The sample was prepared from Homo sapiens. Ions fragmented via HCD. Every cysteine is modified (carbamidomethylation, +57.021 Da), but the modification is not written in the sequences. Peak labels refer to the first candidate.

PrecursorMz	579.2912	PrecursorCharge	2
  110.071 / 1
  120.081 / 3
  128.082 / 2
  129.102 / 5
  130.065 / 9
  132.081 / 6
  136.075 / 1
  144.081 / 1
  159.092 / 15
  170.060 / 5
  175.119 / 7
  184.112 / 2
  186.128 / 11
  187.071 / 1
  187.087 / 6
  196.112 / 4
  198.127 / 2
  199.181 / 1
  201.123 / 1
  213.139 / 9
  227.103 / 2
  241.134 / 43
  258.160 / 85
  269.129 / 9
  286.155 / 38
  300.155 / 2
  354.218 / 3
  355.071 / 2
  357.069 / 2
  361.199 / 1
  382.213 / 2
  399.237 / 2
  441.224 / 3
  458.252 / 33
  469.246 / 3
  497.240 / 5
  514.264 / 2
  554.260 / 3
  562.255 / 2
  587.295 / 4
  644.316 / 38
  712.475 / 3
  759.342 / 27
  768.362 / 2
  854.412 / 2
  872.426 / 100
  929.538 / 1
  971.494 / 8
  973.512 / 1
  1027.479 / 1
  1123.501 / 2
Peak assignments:
m/z 175.119: y1
m/z 361.199: y2
m/z 458.252: y3
m/z 587.295: y4
m/z 644.316: y5
m/z 759.342: y6
m/z 872.426: y7
m/z 971.494: y8
m/z 286.155: b2
m/z 399.237: b3
m/z 514.264: b4
m/z 441.224: y3-17
m/z 854.412: y7-18
m/z 258.160: a2
m/z 187.071: GQ[+0.9840] internal
m/z 227.103: Q[+0.9840]P internal
m/z 159.092: imm. W
Proposed peptide: WVLDGQ[+0.9840]PWR
How sure: 99%
Modified residues: deamidation on Q6
Formula: C55H76N14O14
Calculated monoisotopic mass: 1156.5665 Da
Matched intensity: 70%
Bond coverage: 8 of 8
Source protein: Disintegrin and metalloproteinase domain-containing protein 33 (ADAM33, Q9BZ11)
Protein positions: 44-52
Observed mass: 1156.568 Da